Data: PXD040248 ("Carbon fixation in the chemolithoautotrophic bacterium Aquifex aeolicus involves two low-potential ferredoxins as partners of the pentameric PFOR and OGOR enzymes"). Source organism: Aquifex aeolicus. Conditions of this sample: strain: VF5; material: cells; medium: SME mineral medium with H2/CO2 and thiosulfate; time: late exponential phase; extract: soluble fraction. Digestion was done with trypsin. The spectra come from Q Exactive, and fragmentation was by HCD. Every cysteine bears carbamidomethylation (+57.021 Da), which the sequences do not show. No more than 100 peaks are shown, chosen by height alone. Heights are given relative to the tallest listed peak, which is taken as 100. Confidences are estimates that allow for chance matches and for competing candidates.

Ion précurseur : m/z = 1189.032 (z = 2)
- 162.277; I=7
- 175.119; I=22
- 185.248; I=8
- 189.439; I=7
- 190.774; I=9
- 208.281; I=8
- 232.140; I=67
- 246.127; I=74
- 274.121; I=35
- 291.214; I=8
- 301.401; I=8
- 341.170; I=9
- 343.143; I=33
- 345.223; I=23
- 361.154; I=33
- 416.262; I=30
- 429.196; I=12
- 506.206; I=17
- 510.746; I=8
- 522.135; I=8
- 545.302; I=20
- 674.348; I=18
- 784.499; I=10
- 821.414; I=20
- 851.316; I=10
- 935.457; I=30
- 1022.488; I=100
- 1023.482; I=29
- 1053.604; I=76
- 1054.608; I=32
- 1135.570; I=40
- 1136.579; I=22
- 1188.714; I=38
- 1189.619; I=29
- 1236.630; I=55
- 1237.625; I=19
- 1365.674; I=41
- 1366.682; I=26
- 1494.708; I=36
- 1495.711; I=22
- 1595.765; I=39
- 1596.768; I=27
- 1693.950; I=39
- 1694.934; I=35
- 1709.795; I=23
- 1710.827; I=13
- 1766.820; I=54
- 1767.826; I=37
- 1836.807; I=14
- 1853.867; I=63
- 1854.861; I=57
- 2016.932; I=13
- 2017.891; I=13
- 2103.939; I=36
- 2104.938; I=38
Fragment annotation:
175.119,y1
232.140,y2
246.127,a2
274.121,b2
343.143,b3-H2O
345.223,y3
361.154,b3
416.262,y4
506.206,b4-H2O
545.302,y5
674.348,y6
821.414,y7
935.457,y8
1022.488,y9
1023.482,y9+i
1135.570,y10
1136.579,y10+i
1236.630,y11
1237.625,y11+i
1365.674,y12
1366.682,y12+i
1494.708,y13
1495.711,y13+i
1595.765,y14
1596.768,y14+i
1709.795,y15
1766.820,y16
1767.826,y16+i
1836.807,y17-NH3
1853.867,y17
1854.861,y17+i
2016.932,y18
2103.939,y19
2104.938,y19+i
Putative peptide: CISYSGNTEETLSNFEEAIGR
Confidence: firm, 99%
Could also be: -
PTMs: only the fixed ones
Molecular formula: C99H153N27O39S
Theoretical neutral mass: 2376.0540 Da
Share of listed intensity explained: 76%
Cleavages seen: 19 of 20
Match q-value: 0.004
Source protein: Bifunctional phosphoglucose/phosphomannose isomerase (aq_750, O66954)
Protein's organism: Aquifex aeolicus
Neutral mass: 2376.049 Da
Peptide ends: one end was not made by the enzyme
Stretches of unproven order: C1-I2